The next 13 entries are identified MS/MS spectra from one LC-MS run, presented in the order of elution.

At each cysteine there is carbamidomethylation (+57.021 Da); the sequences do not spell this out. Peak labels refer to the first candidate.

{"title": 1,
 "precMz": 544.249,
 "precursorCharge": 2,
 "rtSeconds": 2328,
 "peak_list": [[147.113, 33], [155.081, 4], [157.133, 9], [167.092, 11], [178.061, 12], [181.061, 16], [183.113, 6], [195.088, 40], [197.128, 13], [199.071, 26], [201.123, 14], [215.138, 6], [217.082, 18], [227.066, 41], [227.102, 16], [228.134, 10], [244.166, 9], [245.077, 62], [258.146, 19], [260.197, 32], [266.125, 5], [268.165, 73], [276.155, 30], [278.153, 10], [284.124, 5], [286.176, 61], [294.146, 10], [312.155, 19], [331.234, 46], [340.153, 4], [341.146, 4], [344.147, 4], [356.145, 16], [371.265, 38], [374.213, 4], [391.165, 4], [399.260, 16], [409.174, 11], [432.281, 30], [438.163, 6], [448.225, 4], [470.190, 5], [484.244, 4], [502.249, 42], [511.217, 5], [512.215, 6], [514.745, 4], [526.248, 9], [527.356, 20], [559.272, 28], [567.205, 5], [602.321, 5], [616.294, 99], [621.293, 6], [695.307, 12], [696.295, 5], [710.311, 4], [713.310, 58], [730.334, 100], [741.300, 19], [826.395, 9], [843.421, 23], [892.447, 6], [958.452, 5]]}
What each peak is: 147.113: y1; 155.081: int(GP); 217.082: a2; 227.066: b2-H2O; 227.102: int(PE); 228.134: int(IN); 245.077: b2; 258.146: y2-H2O; 276.155: y2; 284.124: int(GPE); 340.153: b3-H2O; 341.146: int(GGPE); 356.145: int(PEE); 484.244: y4-H2O; 502.249: y4; 511.217: b5-H2O; 559.272: y5; 616.294: y6; 713.310: y7-NH3; 730.334: y7; 826.395: y8-NH3; 843.421: y8; 958.452: y9
Proposed peptides:
1) EDINGGPEEK	confident, 99%
Share of listed intensity explained: 50% | Measured neutral mass: 1086.483 Da

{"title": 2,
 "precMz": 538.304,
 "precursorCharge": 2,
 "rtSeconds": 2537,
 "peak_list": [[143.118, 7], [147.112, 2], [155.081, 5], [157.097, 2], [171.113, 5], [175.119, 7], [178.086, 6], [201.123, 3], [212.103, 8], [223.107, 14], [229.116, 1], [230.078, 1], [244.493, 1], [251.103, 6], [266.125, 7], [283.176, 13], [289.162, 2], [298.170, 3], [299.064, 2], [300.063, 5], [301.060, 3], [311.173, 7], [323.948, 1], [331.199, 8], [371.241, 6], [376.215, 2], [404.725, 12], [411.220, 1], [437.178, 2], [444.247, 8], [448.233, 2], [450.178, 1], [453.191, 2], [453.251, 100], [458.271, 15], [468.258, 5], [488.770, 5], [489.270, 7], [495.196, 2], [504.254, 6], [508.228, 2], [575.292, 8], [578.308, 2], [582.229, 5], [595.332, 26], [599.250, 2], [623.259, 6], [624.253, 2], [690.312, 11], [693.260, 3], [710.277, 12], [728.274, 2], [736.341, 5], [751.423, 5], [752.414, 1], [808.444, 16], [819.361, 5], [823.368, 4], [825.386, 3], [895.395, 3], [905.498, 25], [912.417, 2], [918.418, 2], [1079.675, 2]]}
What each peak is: 143.118: a2; 155.081: int(PG); 171.113: b2; 175.119: y1; 212.103: int(PGG); 289.162: y5-H2O^2; 298.170: y5^2; 311.173: int(PGGV); 371.241: y3; 376.215: y7^2; 404.725: y8^2; 444.247: y9-H2O^2; 448.233: int(PGGVH); 453.251: y9^2; 458.271: y4; 488.770: y10^2; 578.308: y5-NH3; 595.332: y5; 751.423: y7; 808.444: y8; 905.498: y9
Proposed peptides:
1) VAPGGVHSPVR	confident, 99%
Share of listed intensity explained: 60% | Measured neutral mass: 1074.593 Da
Looks chimeric with: GVVEDAGGTGGR/2 at m/z 537.76, with 157.097: b2; 504.254: y6; 575.292: y7; 690.312: y8; 819.361: y9

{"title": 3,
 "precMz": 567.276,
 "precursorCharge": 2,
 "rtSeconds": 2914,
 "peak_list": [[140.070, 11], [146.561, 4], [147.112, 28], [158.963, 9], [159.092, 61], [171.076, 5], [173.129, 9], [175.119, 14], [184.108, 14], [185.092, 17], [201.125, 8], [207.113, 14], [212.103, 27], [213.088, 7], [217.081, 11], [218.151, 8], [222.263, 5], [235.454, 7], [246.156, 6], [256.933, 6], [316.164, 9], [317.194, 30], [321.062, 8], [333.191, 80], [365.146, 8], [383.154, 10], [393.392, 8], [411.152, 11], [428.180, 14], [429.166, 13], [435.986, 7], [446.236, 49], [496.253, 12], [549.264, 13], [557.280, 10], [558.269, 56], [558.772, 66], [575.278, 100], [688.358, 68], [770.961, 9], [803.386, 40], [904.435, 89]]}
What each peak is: 175.119: y1; 212.103: b2-H2O; 213.088: b2-NH3; 217.081: int(TD); 246.156: y2; 317.194: y3; 428.180: b4-H2O; 429.166: b4-NH3; 446.236: y4; 558.269: precursor-H2O^2; 558.772: precursor-H2O^2 M+1; 575.278: y5; 688.358: y6; 803.386: y7; 904.435: y8
Proposed peptides:
1) QTTDIEEAAR	confident, 99%
Share of listed intensity explained: 60% | Measured neutral mass: 1132.537 Da

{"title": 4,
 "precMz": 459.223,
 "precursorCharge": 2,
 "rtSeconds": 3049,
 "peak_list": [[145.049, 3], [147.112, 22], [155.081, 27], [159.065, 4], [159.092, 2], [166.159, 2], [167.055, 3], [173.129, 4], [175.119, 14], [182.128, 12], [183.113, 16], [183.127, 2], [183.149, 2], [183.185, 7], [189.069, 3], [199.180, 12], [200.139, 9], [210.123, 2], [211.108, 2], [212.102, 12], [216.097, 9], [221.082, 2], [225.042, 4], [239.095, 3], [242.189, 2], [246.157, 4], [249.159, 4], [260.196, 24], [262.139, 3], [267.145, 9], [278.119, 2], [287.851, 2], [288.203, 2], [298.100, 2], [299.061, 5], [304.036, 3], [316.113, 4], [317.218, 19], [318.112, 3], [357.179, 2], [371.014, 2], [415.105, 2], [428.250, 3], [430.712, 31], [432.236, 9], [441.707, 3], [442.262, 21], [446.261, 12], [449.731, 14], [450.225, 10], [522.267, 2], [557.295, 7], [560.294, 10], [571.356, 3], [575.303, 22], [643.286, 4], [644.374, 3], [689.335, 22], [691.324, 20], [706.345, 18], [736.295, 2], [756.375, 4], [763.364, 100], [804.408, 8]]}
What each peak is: 147.112: y1; 155.081: b2; 189.069: int(GM); 212.102: b3; 260.196: y2; 316.113: int(EEG); 317.218: y3; 318.112: int(GME); 428.250: y4-H2O; 430.712: y8^2; 446.261: y4; 557.295: y5-H2O; 575.303: y5; 706.345: y6; 763.364: y7
Proposed peptides:
1) GPGMEEGLK	confident, 99%
Share of listed intensity explained: 51% | Measured neutral mass: 916.431 Da
Looks chimeric with: QVEQWAR/2 at m/z 458.73, with 175.119: y1; 246.157: y2; 357.179: b3; 432.236: y3; 560.294: y4; 689.335: y5

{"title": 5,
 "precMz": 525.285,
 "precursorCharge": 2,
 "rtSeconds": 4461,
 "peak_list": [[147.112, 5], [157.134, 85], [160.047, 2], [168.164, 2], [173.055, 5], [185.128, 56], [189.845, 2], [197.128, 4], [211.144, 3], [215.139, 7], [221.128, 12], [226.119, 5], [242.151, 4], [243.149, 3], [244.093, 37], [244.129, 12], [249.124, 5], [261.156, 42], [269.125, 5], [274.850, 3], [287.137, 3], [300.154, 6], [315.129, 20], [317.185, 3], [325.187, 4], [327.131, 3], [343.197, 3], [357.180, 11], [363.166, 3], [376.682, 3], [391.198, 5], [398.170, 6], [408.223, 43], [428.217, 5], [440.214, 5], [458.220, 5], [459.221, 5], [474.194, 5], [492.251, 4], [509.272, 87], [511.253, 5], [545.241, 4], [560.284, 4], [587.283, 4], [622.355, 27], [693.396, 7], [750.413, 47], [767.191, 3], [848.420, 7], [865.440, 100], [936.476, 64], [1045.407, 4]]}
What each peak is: 147.112: y1; 157.134: a2; 173.055: int(DG); 185.128: b2; 197.128: int(IT-H2O); 215.139: int(IT); 221.128: int(TF-CO); 242.151: int(GAI); 244.093: int(ADG); 244.129: y2-NH3; 249.124: int(TF); 261.156: y2; 300.154: b3; 315.129: int(ADGA); 343.197: int(GAIT); 357.180: b4; 363.166: int(TFN); 391.198: y3-NH3; 408.223: y3; 428.217: b5; 492.251: y4-NH3; 509.272: y4; 622.355: y5; 693.396: y6; 750.413: y7; 848.420: y8-NH3; 865.440: y8; 936.476: y9
Proposed peptides:
1) IADGAITFNK	confident, 99%
Share of listed intensity explained: 88% | Measured neutral mass: 1048.555 Da

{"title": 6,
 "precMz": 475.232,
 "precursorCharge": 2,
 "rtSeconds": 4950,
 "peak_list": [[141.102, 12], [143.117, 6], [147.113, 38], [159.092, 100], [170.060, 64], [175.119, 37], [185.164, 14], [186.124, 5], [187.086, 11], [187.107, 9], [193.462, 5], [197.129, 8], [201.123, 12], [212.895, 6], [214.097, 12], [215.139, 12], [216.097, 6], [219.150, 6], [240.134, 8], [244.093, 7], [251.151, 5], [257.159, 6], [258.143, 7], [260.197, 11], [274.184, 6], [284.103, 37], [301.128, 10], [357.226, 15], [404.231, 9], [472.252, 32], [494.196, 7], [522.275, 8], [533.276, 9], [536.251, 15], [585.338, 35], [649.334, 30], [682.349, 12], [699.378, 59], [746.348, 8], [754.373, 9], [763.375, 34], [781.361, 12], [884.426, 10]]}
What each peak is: 159.092: immonium W; 175.119: y1; 257.159: y2-NH3; 274.184: y2; 284.103: b2-NH3; 301.128: b2; 357.226: y3-CH4SO; 472.252: y4-CH4SO; 536.251: y4; 585.338: y5-CH4SO; 649.334: y5; 699.378: y6-CH4SO; 746.348: y6-NH3; 763.375: y6
Proposed peptides:
1) WNIDM[Oxidation]VR	confident, 99%
Share of listed intensity explained: 56% | Measured neutral mass: 948.449 Da

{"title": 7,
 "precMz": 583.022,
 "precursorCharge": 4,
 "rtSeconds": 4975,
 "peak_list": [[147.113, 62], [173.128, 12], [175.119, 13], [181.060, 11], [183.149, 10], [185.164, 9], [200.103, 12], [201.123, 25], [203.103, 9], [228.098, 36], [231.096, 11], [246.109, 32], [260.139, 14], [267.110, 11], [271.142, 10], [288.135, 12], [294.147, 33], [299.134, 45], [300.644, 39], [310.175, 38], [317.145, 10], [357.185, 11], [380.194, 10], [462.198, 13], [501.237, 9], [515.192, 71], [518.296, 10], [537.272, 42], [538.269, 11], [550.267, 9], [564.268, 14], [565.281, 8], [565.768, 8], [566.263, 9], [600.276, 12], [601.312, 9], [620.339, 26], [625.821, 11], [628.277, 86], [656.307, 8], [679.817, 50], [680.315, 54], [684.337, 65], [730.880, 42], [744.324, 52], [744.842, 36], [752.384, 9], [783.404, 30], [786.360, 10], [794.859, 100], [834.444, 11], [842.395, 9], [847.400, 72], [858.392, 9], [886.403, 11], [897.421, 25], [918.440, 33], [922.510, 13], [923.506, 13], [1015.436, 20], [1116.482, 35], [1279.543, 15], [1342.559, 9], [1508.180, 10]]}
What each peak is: 147.113: y1; 310.175: y2; 380.194: int(HEI); 515.192: b4; 565.768: y8^2; 600.276: b10^2; 628.277: b5; 679.817: y10^2; 680.315: y10^2 M+1; 744.324: y11^2; 786.360: y12-NH3^2; 794.859: y12^2; 842.395: b7
Proposed peptides:
1) TM[Oxidation]HEIITEVERNEEEYYK	fairly confident, 90%
Share of listed intensity explained: 36% | Measured neutral mass: 2328.059 Da

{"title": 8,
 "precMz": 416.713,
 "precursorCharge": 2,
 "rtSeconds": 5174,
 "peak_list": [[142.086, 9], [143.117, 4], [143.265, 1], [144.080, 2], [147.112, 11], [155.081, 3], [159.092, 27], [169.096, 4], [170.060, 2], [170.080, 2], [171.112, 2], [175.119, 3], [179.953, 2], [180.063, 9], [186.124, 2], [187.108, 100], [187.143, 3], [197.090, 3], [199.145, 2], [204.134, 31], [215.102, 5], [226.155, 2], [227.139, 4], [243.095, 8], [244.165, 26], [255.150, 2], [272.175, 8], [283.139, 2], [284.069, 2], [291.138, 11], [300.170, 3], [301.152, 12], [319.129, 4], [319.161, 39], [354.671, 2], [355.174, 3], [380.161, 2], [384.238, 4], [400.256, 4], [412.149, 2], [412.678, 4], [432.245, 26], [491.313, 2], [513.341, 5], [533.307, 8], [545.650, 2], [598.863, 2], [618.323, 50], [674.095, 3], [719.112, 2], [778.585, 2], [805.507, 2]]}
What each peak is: 147.112: y1; 159.092: immonium W; 186.124: y2-H2O; 187.108: a2; 197.090: b2-H2O; 204.134: y2; 215.102: b2; 272.175: int(WL-CO); 300.170: int(WL); 301.152: y3-H2O; 319.161: y3; 432.245: y4; 618.323: y5
Proposed peptides:
1) DVWLDGK	confident, 99%
Share of listed intensity explained: 67% | Measured neutral mass: 831.411 Da

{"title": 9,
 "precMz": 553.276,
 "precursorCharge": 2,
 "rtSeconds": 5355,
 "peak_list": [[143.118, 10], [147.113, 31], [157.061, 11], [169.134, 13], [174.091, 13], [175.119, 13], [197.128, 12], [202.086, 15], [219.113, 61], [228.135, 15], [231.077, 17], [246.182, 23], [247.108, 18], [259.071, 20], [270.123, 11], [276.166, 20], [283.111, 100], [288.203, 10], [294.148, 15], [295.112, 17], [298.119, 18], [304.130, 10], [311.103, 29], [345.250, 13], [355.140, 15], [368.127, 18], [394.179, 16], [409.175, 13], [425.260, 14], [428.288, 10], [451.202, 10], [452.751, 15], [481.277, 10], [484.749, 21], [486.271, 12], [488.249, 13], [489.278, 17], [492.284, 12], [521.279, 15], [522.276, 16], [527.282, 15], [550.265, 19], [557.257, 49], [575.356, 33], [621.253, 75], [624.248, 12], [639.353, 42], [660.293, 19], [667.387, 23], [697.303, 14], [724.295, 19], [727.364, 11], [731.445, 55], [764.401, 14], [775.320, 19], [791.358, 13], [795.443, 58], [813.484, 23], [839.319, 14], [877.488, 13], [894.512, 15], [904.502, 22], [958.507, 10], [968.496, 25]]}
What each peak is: 147.113: y1; 246.182: y2; 247.108: b2-CH4SO; 283.111: a2; 304.130: b3-CH4SO; 311.103: b2; 345.250: y3; 368.127: b3; 394.179: int(VFM[Oxidation]); 428.288: y4-CH4SO; 451.202: int(GVFM[Oxidation]); 492.284: y4; 550.265: b5-CH4SO; 575.356: y5-CH4SO; 639.353: y5; 697.303: b6-CH4SO; 731.445: y7-CH4SO; 795.443: y7; 894.512: y8-CH4SO; 958.507: y8
Proposed peptides:
1) M[Oxidation]YGVFM[Oxidation]VVK	confident, 99%
Share of listed intensity explained: 40% | Measured neutral mass: 1104.537 Da

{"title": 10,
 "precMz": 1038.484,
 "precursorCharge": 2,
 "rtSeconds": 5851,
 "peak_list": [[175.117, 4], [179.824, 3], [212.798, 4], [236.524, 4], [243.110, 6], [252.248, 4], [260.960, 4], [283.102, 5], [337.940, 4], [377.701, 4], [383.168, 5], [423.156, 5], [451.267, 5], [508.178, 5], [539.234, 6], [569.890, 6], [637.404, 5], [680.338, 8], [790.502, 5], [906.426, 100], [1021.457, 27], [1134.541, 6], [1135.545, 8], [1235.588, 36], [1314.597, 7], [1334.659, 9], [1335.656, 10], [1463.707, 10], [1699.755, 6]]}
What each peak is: 175.117: y1; 243.110: b3; 451.267: y3; 680.338: y5; 906.426: y7; 1021.457: y8; 1134.541: y9; 1135.545: y9 M+1; 1235.588: y10; 1334.659: y11; 1335.656: y11 M+1; 1463.707: y12
Proposed peptides:
1) ANGAGNGAEVTIDPENDYIR	confident, 99%
Share of listed intensity explained: 73% | Measured neutral mass: 2074.953 Da

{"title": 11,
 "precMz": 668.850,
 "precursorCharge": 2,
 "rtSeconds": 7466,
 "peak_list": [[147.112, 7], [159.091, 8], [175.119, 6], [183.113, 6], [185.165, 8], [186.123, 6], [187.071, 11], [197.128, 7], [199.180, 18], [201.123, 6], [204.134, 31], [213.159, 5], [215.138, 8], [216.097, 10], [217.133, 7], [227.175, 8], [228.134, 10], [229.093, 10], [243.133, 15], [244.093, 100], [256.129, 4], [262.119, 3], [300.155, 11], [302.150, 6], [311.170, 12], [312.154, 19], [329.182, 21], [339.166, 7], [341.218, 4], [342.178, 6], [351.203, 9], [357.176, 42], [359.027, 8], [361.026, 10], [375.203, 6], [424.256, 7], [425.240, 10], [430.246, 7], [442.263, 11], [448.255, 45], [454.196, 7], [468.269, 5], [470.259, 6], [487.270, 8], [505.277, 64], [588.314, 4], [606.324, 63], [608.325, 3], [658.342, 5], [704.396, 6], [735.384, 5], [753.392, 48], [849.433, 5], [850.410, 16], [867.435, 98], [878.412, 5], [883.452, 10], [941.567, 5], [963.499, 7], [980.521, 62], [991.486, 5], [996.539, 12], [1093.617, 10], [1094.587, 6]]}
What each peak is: 147.112: y1; 186.123: y2-H2O; 187.071: int(GE); 199.180: int(LL-CO); 204.134: y2; 215.138: int(EL-CO); 216.097: a3; 227.175: int(LL); 228.134: int(LN); 243.133: int(EL); 244.093: b3; 256.129: int(TGP); 262.119: int(NF); 300.155: int(GEL); 302.150: int(GPF); 329.182: a4; 339.166: b4-H2O; 341.218: int(LLN); 351.203: y3; 357.176: b4; 375.203: int(LNF); 430.246: y4-H2O; 442.263: a5; 448.255: y4; 470.259: b5; 505.277: y5; 588.314: y6-H2O; 606.324: y6; 735.384: y7-H2O; 753.392: y7; 849.433: y8-H2O; 850.410: y8-NH3; 867.435: y8; 963.499: y9-NH3; 980.521: y9
Proposed peptides:
1) GGELLNFTGPFGK	fairly confident, 85%
2) GGELINFTGPFGK	doubtful, 10%
Share of listed intensity explained: 78% | Measured neutral mass: 1335.685 Da

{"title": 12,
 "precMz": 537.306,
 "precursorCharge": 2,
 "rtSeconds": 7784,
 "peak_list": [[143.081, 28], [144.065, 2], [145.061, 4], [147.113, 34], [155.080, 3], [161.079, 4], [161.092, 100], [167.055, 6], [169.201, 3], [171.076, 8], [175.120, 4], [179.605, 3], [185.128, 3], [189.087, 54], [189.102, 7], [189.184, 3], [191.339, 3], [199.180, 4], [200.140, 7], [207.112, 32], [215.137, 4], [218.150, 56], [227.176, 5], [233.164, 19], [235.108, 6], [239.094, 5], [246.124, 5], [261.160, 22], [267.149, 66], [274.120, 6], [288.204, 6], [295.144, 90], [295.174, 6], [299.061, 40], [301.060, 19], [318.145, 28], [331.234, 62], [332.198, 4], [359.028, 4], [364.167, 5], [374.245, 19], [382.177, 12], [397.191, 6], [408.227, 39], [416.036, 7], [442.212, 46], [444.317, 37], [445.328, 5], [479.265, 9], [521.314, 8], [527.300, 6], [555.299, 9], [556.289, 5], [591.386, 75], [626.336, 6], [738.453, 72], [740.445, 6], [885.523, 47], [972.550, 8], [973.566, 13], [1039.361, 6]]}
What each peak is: 147.113: y1; 161.092: a2; 171.076: b2-H2O; 185.128: int(LA); 189.087: b2; 199.180: int(IL-CO); 200.140: y2-H2O; 207.112: int(SF-CO); 218.150: y2; 227.176: int(IL); 233.164: int(FI-CO); 235.108: int(SF); 261.160: int(FI); 267.149: int(FF-CO); 295.144: int(FF); 318.145: b3-H2O; 331.234: y3; 364.167: int(SFF-H2O); 374.245: int(FIL); 382.177: int(SFF); 408.227: int(FFI); 442.212: int(FFF); 444.317: y4; 521.314: int(FFIL); 555.299: int(FFFI); 591.386: y5; 738.453: y6; 885.523: y7; 972.550: y8
Proposed peptides:
1) TSFFFILAK	confident, 99%
Share of listed intensity explained: 80% | Measured neutral mass: 1072.597 Da

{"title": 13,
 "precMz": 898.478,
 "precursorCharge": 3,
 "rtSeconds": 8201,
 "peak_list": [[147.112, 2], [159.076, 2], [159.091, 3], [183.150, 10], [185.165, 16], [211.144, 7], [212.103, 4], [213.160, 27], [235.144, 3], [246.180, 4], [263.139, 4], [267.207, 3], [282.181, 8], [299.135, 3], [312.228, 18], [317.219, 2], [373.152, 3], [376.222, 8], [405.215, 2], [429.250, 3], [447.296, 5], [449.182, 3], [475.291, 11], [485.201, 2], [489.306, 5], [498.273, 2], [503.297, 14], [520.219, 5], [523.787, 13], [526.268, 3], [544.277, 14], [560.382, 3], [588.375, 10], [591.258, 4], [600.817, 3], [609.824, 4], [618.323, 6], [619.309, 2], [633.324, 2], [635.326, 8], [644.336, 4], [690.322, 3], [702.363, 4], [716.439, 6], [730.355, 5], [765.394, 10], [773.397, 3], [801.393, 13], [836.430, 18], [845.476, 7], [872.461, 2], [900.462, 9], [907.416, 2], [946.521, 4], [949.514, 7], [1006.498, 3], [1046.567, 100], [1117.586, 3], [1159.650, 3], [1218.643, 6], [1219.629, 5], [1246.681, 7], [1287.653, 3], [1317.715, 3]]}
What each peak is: 147.112: y1; 159.076: int(TG); 159.091: immonium W; 183.150: int(IP-CO); 185.165: a2; 211.144: int(IP); 213.160: b2; 235.144: int(VY-CO); 246.180: y2; 263.139: int(VY); 282.181: int(PLA); 312.228: b3; 317.219: y3; 373.152: int(DWA); 376.222: int(IVY); 405.215: int(YLQ); 429.250: int(PLAF); 447.296: a4; 449.182: int(FDW); 475.291: b4; 489.306: int(IVYL); 503.297: y4; 520.219: int(AFDW); 523.787: y9^2; 544.277: int(PLAFD); 560.382: a5; 588.375: b5; 618.323: y5; 716.439: b6; 730.355: int(PLAFDW); 765.394: y6; 836.430: y7; 845.476: b7; 946.521: b8; 949.514: y8; 1046.567: y9; 1117.586: b10; 1159.650: y10; 1218.643: b11; 1246.681: y11; 1287.653: b12-H2O; 1317.715: y12
Proposed peptides:
1) VIVYLQETGNTSAASIPLAFDWAVK	confident, 99%
Share of listed intensity explained: 82% | Measured neutral mass: 2692.412 Da

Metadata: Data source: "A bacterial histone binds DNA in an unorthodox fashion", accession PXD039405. Sample conditions: organism: Bdellovibrio bacteriovorus; material: cells; extract: whole cell extract; method: Q Exactive, HCD, 120 min gradient. Enzymatic digestion was performed using trypsin. Fragmentation was done with HCD.